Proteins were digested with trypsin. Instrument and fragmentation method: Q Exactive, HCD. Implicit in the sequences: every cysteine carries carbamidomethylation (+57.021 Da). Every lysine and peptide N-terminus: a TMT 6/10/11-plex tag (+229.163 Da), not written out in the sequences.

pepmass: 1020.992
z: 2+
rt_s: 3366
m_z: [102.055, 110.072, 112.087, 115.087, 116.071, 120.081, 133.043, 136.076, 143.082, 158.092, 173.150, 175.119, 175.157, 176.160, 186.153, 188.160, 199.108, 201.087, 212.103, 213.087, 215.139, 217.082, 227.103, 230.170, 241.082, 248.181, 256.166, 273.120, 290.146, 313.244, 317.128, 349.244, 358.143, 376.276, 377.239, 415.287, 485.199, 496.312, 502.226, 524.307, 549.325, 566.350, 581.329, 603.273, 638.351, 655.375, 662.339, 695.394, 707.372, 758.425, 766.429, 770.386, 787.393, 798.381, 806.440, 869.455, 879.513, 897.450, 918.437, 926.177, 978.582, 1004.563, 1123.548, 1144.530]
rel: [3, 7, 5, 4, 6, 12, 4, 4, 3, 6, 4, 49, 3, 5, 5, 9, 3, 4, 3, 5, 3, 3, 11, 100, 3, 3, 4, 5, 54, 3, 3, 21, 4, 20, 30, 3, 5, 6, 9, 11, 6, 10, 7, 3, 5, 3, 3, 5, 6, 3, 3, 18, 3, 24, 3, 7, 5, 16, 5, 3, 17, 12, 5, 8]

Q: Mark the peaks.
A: 102.055 -> E immonium | 112.087 -> R-17 immonium | 120.081 -> F immonium | 133.043 -> C(cam) immonium | 158.092 -> y1-17 | 175.119 -> y1 | 199.108 -> internal TP | 213.087 -> internal PD | 215.139 -> internal LT | 227.103 -> internal PE | 230.170 -> intact tag | 273.120 -> y2-17 | 290.146 -> y2 | 317.128 -> internal GCV | 349.244 -> a1 | 358.143 -> internal PEM | 377.239 -> b1 | 485.199 -> y4-17 | 496.312 -> a2 | 502.226 -> y4 | 524.307 -> b2 | 581.329 -> b3 | 603.273 -> y5 | 638.351 -> b4 | 770.386 -> a5 | 787.393 -> y7 | 798.381 -> b5 | 869.455 -> a6 | 897.450 -> b6 | 918.437 -> y8 | 1123.548 -> b8 | 1144.530 -> y10

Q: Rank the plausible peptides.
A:
1. FFGGCVPEMALTPDDR (prob. 99%)

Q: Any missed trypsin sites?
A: Zero missed sites.